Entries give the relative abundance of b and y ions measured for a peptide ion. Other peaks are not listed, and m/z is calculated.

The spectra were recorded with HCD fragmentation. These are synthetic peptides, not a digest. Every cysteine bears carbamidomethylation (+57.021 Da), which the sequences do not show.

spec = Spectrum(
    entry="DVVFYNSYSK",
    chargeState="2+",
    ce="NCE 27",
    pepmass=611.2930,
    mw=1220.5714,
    mz=np.array([147.113,215.103,234.145,314.171,397.208,454.711,461.239,484.240,504.245,598.283,761.346,908.415,1007.483]),
    intensity=np.array([2,74,4,30,4,3,4,7,7,16,61,100,56]),
    label=["y1","b2","y2","b3","y3","y7²⁺","b4","y4","y8²⁺","y5","y6","y7","y8"]
)

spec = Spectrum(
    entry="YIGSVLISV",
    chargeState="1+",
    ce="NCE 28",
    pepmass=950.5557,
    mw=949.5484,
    mz=np.array([205.118,277.155,318.202,334.176,421.208,431.286,520.277,633.361,746.445,833.477]),
    intensity=np.array([8,26,4,18,22,7,74,100,23,7]),
    label=["y2","b2","y3","b3","b4","y4","b5","b6","b7","b8"]
)

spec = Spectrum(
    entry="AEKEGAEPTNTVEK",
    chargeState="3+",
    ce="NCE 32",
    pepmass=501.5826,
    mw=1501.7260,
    mz=np.array([147.113,201.087,276.155,293.645,329.182,358.167,375.224,394.711,406.693,458.225,476.271,515.246,586.283,590.314,651.830,691.362,715.326,788.415,917.457,1045.516,1174.559]),
    intensity=np.array([13,23,17,4,4,6,8,95,1,7,15,47,36,39,13,45,24,100,3,1,3]),
    label=["y1","b2","y2","b6²⁺","b3","b7²⁺","y3","y7²⁺","b8²⁺","b4","y4","b5","b6","y5","y12²⁺","y6","b7","y7","y8","y10","y11"]
)

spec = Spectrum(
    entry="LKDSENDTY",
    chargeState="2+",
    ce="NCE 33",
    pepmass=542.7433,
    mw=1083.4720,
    mz=np.array([182.081,242.186,283.129,357.213,401.682,452.206,573.288,687.331,802.358,903.405,971.395]),
    intensity=np.array([100,14,25,11,10,7,10,12,44,18,8]),
    label=["y1","b2","y2","b3","b7²⁺","b8²⁺","b5","b6","b7","b8","y8"]
)

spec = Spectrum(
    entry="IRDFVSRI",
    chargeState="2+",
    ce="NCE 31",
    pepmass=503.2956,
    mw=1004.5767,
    mz=np.array([132.102,270.192,288.203,385.219,437.748,446.754,532.288,621.372,631.356,718.388,736.399]),
    intensity=np.array([5,2,2,4,5,100,3,4,4,3,10]),
    label=["y1","b2","y2","b3","b7²⁺","y7²⁺","b4","y5","b5","b6","y6"]
)

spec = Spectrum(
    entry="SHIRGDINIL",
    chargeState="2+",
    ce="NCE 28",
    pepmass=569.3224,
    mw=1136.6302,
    mz=np.array([132.102,225.098,245.186,333.670,338.182,390.212,447.233,494.283,503.775,666.332,779.416,800.462,893.459,913.547,1006.543]),
    intensity=np.array([4,9,7,6,2,8,100,2,23,6,13,2,82,6,8]),
    label=["y1","b2","y2","b6²⁺","b3","b7²⁺","b8²⁺","b4","b9²⁺","b6","b7","y7","b8","y8","b9"]
)

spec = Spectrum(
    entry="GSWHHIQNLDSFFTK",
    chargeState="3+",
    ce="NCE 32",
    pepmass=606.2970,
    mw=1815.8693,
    mz=np.array([145.061,147.113,248.160,303.133,359.675,395.229,423.704,468.199,480.725,537.267,542.297,550.275,594.781,605.258,606.817,629.329,638.297,675.346,711.831,718.342,743.875,744.356,785.365,836.915,846.401,857.440,960.443,971.483,1099.542,1188.554,1212.626,1275.587,1349.685,1422.655]),
    intensity=np.array([12,36,56,9,8,36,50,15,68,16,15,2,25,66,6,75,28,30,11,35,35,100,2,10,17,27,14,41,10,2,9,2,6,2]),
    label=["b2","y1","y2","b5²⁺","b6²⁺","y3","b7²⁺","b4","b8²⁺","b9²⁺","y4","y9²⁺","b10²⁺","b5","y10²⁺","y5","b11²⁺","y11²⁺","b12²⁺","b6","y12²⁺","y6","b13²⁺","y13²⁺","b7","y7","b8","y8","y9","b10","y10","b11","y11","b12"]
)

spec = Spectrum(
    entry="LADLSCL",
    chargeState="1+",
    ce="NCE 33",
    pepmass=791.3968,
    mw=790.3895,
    mz=np.array([185.128,292.133,300.155,379.165,413.239,500.271,660.302]),
    intensity=np.array([12,36,100,17,10,9,2]),
    label=["b2","y2","b3","y3","b4","b5","b6"]
)

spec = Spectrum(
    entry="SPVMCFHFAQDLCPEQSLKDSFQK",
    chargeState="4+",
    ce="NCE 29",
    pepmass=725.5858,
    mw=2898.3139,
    mz=np.array([147.113,185.092,275.171,284.160,415.201,422.240,430.183,476.759,503.717,509.272,539.236,540.788,605.309,624.299,653.836,660.779,717.321,726.681,733.851,752.394,775.704,790.393,829.047,847.906,865.478,872.728,905.750,911.936,947.454,952.510,1020.988,1077.464,1080.568,1089.518,1209.611,1306.664,1320.550,1433.634,1466.694]),
    intensity=np.array([33,63,7,44,11,4,15,7,11,30,19,11,7,19,100,37,22,11,41,22,11,22,44,22,15,89,52,15,26,30,22,7,11,11,4,52,7,7,4]),
    label=["y1","b2","y2","b3","b4","y3","b7²⁺","y8²⁺","b8²⁺","y4","b9²⁺","y9²⁺","y10²⁺","y5","y11²⁺","b11²⁺","b12²⁺","y18³⁺","y12²⁺","y6","y19³⁺","y13²⁺","y20³⁺","y14²⁺","y7","y21³⁺","y22³⁺","y15²⁺","y16²⁺","y8","y17²⁺","b9","y9","y18²⁺","y10","y11","b11","b12","y12"]
)

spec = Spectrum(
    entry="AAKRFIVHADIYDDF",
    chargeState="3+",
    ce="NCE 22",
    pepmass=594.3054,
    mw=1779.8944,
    mz=np.array([166.086,281.113,396.140,462.282,497.801,555.314,611.856,693.388,750.902,808.415]),
    intensity=np.array([38,16,2,1,1,7,19,18,39,100]),
    label=["y1","y2","y3","b8²⁺","b9²⁺","b10²⁺","b11²⁺","b12²⁺","b13²⁺","b14²⁺"]
)